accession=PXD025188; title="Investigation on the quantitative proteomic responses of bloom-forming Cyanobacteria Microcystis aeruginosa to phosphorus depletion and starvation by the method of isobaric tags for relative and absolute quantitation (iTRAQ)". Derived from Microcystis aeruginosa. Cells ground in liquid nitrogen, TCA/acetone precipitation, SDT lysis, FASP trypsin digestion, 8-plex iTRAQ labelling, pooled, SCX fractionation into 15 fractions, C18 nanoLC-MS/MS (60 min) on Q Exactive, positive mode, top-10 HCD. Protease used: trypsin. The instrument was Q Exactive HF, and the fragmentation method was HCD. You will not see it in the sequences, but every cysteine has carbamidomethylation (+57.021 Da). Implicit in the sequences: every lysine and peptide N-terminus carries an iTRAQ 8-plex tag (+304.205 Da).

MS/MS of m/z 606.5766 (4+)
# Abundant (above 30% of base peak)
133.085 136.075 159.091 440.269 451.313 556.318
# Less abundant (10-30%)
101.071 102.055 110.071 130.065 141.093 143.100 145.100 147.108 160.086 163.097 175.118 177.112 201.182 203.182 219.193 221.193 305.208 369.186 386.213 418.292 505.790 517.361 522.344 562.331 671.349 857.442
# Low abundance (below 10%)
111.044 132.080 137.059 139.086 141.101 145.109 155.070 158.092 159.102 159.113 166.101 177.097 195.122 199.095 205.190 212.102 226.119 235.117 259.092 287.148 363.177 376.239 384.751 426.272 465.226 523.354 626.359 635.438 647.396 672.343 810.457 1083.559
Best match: IVPHQMIQWESVDGLPNR [99%]
Formula: C101[13C]7H171N30[15N]O30S | Error: +1.6 ppm | Taxon: Microcystis aeruginosa | Precursor neutral mass: 2422.277 Da | Residues the ladder does not order: P3-H4, W9-E10, S11-V12, G14-L15, P16-N17
What each peak is: 101.071: imm. Q | 102.055: imm. E | 110.071: imm. H | 158.092: y1-NH3 | 159.091: imm. W | 175.118: y1 | 305.208: cleaved tag | 363.177: int PHQ | 369.186: y3-NH3 | 376.239: b4^2+ | 386.213: y3 | 418.292: b1 | 440.269: b5^2+ | 505.790: b6^2+ | 517.361: b2 | 556.318: y5 | 562.331: b7^2+ | 626.359: b8^2+ | 671.349: y6 | 857.442: y8